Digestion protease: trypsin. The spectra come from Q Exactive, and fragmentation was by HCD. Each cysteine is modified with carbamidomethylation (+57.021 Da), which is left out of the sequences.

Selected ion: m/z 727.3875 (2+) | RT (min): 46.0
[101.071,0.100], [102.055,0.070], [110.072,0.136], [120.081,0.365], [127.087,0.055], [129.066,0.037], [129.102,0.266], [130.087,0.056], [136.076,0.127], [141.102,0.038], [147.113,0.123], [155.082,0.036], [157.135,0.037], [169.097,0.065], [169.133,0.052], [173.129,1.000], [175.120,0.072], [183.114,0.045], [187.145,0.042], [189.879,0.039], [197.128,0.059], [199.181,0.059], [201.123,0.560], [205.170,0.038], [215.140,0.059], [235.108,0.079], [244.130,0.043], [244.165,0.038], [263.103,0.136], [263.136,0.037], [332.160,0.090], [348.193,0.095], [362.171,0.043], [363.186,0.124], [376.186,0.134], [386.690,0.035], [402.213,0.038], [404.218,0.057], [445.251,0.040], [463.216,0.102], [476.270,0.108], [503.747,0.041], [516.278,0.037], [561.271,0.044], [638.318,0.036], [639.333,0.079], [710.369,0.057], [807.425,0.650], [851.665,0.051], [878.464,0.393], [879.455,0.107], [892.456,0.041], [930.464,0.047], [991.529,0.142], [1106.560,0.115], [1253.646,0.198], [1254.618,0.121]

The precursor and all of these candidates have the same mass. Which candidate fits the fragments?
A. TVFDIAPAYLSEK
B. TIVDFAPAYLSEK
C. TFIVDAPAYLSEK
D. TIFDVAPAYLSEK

Option A. Series b and y, matched ions: 14 for A, 9 for B, 8 for C and 9 for D.

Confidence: firm
Peak labels: 147.113 is y1, 363.186 is y3, 476.270 is y4, 639.333 is y5, 710.369 is y6, 807.425 is y7, 404.218 is y7(2+), 878.464 is y8, 991.529 is y9, 1106.560 is y10, 1253.646 is y11, 201.123 is b2, 348.193 is b3, 463.216 is b4, 129.102 is y1-18, 130.087 is y1-17, 183.114 is b2-18, 173.129 is a2, 141.102 is int AP-28, 169.097 is int AP, 235.108 is int AY, 263.103 is int FD, 332.160 is int PAY, 362.171 is int VFD, 376.186 is int FDI, 102.055 is imm(E), 120.081 is imm(F), 136.076 is imm(Y)